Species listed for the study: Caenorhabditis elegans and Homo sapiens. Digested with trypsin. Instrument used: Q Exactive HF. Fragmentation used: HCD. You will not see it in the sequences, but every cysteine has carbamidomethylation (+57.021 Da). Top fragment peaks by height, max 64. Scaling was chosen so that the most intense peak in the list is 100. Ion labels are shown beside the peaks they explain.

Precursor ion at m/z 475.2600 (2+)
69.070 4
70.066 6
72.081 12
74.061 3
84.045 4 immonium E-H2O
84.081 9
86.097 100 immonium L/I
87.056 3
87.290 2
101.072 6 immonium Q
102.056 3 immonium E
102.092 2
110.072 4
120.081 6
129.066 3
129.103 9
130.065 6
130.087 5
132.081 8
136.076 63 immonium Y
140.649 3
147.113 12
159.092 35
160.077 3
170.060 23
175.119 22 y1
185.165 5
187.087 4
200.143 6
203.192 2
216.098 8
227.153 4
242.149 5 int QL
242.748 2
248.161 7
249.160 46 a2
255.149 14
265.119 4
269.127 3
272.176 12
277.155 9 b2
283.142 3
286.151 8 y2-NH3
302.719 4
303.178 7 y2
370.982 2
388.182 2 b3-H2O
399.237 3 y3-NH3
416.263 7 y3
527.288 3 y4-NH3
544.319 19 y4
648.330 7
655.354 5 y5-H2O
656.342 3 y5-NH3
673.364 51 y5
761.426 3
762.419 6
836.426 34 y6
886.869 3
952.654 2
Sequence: IYEQLQR
Chance of being right: 99%
Alternative assignments: none
Modified residues: none
Calculated monoisotopic mass: 948.5029 Da
Intensity explained: 61%
Bonds covered: 6 of 6
Order taken from the database: none